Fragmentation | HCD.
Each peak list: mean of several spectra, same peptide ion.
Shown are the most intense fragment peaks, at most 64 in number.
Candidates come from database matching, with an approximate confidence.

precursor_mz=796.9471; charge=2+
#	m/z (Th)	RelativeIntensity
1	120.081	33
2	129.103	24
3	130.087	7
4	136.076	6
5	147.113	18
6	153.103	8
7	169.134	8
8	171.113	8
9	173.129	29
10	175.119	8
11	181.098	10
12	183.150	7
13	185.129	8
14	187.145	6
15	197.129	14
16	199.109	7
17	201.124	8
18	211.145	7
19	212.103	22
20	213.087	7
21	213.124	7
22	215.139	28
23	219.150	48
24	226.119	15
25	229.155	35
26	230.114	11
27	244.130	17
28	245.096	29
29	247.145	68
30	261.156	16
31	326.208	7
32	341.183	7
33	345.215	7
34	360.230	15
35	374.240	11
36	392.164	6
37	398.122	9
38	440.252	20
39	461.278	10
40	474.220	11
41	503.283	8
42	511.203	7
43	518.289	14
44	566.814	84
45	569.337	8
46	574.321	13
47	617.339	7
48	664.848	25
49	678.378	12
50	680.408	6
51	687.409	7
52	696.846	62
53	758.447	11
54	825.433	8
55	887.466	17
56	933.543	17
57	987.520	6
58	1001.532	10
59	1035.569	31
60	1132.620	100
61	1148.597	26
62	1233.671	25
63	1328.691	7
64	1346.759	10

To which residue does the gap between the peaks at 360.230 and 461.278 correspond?
Gap 101.048: threonine (T), residue mass 101.048.

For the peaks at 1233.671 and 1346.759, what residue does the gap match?
Delta = 113.088; match: leucine or isoleucine (L/I) (residue mass 113.084).

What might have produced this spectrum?
FVITPPLFSMQGKK [99%]

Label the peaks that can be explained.
Imm-F (120.081), y1-H2O (129.103), y1-NH3 (130.087), y1 (147.113), int. TP-CO (171.113), int. TP-H2O (181.098), int. PL-CO (183.150), int. IT-CO (187.145), int. IT-H2O (197.129), int. TP (199.109), int. PL (211.145), int. IT (215.139), a2 (219.150), b2 (247.145), int. LF (261.156), b3 (360.230), b4 (461.278), y9++ (518.289), y10++ (566.814), y11++ (617.339), y7 (825.433), y9 (1035.569), y10 (1132.620), y11 (1233.671), y12 (1346.759)

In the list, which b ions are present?
b2, b3 and b4.

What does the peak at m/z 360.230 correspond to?
Identity of m/z 360.230: b3 - the first 3 residues (FVI), charge 1+.